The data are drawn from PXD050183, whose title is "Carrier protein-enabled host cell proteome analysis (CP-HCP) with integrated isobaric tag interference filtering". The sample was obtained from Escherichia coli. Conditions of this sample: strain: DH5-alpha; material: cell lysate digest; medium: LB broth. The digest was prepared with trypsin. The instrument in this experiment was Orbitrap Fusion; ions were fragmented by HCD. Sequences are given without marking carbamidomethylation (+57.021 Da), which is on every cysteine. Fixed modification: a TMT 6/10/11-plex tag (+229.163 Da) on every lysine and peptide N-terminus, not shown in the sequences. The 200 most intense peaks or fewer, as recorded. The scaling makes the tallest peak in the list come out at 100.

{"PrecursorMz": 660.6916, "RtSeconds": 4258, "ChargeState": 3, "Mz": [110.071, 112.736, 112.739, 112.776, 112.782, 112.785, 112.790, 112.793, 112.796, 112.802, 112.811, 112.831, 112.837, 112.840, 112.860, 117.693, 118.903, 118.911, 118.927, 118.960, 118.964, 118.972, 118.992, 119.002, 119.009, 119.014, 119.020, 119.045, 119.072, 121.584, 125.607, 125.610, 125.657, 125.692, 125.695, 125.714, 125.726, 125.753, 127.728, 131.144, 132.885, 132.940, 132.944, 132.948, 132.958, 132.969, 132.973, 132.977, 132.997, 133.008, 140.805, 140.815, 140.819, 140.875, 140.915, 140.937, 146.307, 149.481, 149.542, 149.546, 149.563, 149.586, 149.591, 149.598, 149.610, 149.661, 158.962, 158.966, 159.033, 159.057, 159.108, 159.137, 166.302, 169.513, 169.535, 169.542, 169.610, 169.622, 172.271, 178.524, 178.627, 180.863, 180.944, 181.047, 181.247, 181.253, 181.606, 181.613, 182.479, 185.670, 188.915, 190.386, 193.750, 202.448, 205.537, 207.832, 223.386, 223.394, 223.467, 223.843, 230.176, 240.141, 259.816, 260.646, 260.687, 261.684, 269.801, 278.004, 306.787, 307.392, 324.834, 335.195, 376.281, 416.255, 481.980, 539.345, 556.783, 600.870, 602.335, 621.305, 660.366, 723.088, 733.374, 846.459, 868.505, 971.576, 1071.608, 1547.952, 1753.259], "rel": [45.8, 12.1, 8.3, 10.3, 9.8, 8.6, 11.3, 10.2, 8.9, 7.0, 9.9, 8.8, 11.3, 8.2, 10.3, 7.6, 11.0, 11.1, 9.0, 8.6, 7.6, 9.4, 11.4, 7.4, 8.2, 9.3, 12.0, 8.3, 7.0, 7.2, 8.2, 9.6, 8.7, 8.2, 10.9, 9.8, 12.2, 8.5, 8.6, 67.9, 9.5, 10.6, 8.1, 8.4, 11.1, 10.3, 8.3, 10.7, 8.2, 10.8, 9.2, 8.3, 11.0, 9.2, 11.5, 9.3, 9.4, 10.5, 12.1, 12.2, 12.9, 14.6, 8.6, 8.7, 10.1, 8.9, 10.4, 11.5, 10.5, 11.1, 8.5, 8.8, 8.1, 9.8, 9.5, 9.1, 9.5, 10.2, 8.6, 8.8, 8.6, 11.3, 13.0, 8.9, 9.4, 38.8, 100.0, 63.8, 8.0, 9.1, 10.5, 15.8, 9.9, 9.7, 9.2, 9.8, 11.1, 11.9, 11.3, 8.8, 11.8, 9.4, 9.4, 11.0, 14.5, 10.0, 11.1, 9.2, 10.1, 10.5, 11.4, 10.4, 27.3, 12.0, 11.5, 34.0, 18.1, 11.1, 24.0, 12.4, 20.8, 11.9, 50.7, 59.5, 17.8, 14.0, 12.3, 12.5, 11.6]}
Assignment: WWMLHEETVYK
Est. probability: 0.99
Alternatives: none found
Modifications: only the fixed ones; Calculated monoisotopic mass: 1979.0381 Da; Error: +7.5 ppm; Matched intensity: 21%; Source protein: Acid stress chaperone HdeB (hdeB, P0AET2); Residues: 55-65; Precursor neutral mass: 1979.053 Da; Stretches of unproven order: H5-E6, T8-V9
Fragment annotation:
| m/z | ion |
|---|---|
| 110.071 | imm(H) |
| 131.144 | reporter |
| 376.281 | y1 |
| 416.255 | b1 |
| 539.345 | y2 |
| 556.783 | b6^2 |
| 602.335 | b2 |
| 621.305 | b7^2 |
| 733.374 | b3 |
| 846.459 | b4 |
| 868.505 | y5 |